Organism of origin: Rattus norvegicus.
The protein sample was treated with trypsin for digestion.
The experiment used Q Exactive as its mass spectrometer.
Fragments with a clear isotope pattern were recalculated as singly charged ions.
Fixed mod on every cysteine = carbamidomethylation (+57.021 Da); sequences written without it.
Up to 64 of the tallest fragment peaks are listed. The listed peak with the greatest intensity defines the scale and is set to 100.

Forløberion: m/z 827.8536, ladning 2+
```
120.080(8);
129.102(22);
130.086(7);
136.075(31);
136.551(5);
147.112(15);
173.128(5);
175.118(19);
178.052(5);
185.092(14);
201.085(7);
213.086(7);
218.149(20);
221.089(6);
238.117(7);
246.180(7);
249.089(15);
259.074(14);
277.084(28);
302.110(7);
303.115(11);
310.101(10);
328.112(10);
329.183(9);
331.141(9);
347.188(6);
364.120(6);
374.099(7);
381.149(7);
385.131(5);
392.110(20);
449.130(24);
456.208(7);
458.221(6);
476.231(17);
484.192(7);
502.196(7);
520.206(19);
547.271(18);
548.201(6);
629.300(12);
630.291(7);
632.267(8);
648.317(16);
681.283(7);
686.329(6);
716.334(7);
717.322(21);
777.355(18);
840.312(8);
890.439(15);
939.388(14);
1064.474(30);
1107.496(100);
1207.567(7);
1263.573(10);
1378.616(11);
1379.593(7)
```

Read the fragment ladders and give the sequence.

A precursor at m/z 827.8536 with charge 2+ means a neutral mass of 1653.693 Da.

y ladder as read from the C-terminus, with water plus a proton (19.018) as the base:
y1 147.112: +128.094 = K
y2 218.149: +71.037 = A
y3 347.188: +129.039 = E
y4 476.231: +129.043 = E
y5 547.271: +71.040 = A
y6 648.317: +101.046 = T
y7 777.355: +129.038 = E
y8 890.439: +113.084 = L/I
y10 1107.496: +217.057 = perhaps C(+57.02) + G (order unknown)
y12 1263.573: +156.077 = perhaps G + V (order unknown)
y13 1378.616: +115.043 = D
From the end of the y ladder to the whole peptide (MH+): 276.08 = perhaps E + M(+15.99) (order unknown)

Here is the b series, read from the N-terminus and starting from a proton (1.007):
b2 277.084: +276.077 = perhaps E + M(+15.99) (order unknown)
b3 392.110: +115.026 = D
b4 449.130: +57.020 = G
b5 548.201: +99.071 = V

Combined: <276.077>DGV<217.057>LETAEEAK. These steps give only the mass of each gap. L stands for leucine or isoleucine, which have the same mass.

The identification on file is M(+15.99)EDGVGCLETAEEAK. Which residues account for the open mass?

M(+15.99)E accounts for the 276.077 gap (calc. 276.078).
GC(+57.02) accounts for the 217.057 gap (calc. 217.052).
The peptide's calculated mass is 1653.686 Da.

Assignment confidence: 0.99
Labelled peaks: 1107.50 (y10) | 277.08 (b2) | 449.13 (b4) | 129.10 (y1-H2O) | 392.11 (b3) | 218.15 (y2) | 520.21 (a5) | 547.27 (y5) | 777.36 (y7) | 476.23 (y4) | 648.32 (y6) | 890.44 (y8) | 147.11 (y1) | 249.09 (a2) | 259.07 (b2-H2O) | 1378.62 (y13) | 1263.57 (y12) | 328.11 (b3-CH4SO) | 329.18 (y3-H2O) | 331.14 (int(GCL)) | 374.10 (b3-H2O) | 130.09 (y1-NH3) | 201.09 (int(AE)) | 681.28 (y13-NH3++) | 213.09 (b2-CH4SO) | 347.19 (y3) | 364.12 (a3) | 548.20 (b5) | 458.22 (y4-H2O) | 385.13 (b4-CH4SO)